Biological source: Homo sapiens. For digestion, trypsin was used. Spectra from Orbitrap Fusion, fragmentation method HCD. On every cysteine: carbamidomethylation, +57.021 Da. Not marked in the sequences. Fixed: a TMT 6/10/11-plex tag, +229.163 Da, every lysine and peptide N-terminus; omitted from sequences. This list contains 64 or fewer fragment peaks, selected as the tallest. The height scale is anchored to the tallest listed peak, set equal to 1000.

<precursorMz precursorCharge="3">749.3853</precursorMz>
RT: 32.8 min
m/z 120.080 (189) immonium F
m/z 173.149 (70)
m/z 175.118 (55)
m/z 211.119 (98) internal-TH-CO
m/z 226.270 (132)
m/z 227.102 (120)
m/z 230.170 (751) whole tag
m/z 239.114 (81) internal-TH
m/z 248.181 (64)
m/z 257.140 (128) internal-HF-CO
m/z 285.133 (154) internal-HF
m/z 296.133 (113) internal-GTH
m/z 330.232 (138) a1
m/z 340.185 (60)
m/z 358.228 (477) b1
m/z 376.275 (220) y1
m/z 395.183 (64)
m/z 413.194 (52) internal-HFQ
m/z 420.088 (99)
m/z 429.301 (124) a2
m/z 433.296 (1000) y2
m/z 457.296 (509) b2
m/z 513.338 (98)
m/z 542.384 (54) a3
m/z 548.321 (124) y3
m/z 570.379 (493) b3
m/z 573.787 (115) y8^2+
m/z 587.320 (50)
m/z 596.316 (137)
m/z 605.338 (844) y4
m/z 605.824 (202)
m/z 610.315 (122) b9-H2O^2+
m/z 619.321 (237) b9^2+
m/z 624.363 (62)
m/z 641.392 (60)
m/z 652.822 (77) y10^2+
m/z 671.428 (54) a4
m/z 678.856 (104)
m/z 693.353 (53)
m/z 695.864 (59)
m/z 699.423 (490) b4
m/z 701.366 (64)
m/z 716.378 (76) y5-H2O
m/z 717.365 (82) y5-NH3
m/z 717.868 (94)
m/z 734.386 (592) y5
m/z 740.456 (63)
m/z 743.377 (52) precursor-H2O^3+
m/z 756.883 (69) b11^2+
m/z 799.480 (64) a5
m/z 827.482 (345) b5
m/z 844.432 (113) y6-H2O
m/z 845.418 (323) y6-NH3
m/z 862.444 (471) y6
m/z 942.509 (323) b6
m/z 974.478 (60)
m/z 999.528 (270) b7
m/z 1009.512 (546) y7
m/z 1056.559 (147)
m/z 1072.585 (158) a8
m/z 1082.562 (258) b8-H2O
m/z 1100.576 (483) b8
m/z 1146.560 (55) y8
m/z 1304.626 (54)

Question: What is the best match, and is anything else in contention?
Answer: QVIEQN(deam)GTHFQEGDGK
Conf.: near certain, 99%

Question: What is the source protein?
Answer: Dystonin (DST, Q03001), residues 3802 to 3817.

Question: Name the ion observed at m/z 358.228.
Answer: mz=358.228; ion=b1; description=the first residue (Q), charge 1+

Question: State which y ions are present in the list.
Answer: y1, y2, y3, y4, y5, y6, y7, y8 and y10.

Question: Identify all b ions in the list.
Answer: b1, b2, b3, b4, b5, b6, b7, b8, b9 and b11.